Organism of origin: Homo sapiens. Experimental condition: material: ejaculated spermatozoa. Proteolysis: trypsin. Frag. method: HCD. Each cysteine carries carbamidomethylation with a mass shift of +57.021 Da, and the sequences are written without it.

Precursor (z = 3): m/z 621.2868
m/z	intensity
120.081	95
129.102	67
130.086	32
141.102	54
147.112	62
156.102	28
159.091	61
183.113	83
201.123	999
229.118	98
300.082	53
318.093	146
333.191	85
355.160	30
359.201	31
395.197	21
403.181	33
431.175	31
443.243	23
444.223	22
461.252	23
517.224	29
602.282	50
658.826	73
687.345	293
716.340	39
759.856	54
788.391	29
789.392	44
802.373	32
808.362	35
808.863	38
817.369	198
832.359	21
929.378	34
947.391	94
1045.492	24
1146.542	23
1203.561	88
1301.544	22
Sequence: DLN(+0.98)SDIGTDKDPEQWK
Confidence: 99%
PTMs: deamidation on N3
Theoretical neutral mass: 1860.8378 Da
Matched intensity: 76%
Precursor neutral mass: 1860.839 Da
Residues whose order the peaks leave open: D1-L2, D9-K10, P12-E13
Fragment annotation: 147.112 = y1; 333.191 = y2; 461.252 = y3; 687.345 = y5; 802.373 = y6; 1045.492 = y8; 1146.542 = y9; 1203.561 = y10; 602.282 = y10^2; 658.826 = y11^2; 716.340 = y12^2; 759.856 = y13^2; 229.118 = b2; 431.175 = b4; 129.102 = y1-H2O; 130.086 = y1-NH3; 443.243 = y3-H2O; 444.223 = y3-NH3; 808.362 = y14-H2O^2; 808.863 = y14-NH3^2; 201.123 = a2; 403.181 = a4; 300.082 = internal N(+0.98)SD-H2O; 318.093 = internal N(+0.98)SD; 355.160 = internal PEQ; 159.091 = Imm-W